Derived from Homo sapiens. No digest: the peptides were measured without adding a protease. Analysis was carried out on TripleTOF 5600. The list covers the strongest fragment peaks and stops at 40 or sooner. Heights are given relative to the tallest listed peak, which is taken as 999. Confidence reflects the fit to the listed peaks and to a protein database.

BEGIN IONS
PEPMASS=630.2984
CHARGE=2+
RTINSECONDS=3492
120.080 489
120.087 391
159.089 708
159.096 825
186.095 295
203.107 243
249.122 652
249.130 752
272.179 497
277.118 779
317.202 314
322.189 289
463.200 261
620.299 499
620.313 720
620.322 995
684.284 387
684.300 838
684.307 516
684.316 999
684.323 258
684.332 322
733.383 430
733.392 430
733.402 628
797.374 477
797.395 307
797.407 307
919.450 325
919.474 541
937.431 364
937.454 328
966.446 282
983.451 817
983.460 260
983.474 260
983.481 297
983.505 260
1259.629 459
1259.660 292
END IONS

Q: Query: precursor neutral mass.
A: 1258.582 Da [(m/z − 1.00728) × 2].

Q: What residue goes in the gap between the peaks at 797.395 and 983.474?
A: Gap: 186.079 | Match: tryptophan (W) | Residue mass: 186.079

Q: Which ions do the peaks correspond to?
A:
immonium F: 120.080
immonium W: 159.089
a2: 249.122
b2: 277.118
y2: 322.189
b3: 463.200
y5-CH4SO: 620.313
y5: 684.316
y6-CH4SO: 733.402
y6: 797.395
y7-CH4SO: 919.474
y7-NH3: 966.446
y7: 983.474

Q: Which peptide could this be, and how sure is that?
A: FEWLSQM[Oxidation]RF
Confidence in the match: 0.99
Runners-up: none close

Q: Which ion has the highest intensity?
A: That peak, m/z 684.316, is y5: the last 5 residues (SQMRF), charge 1+.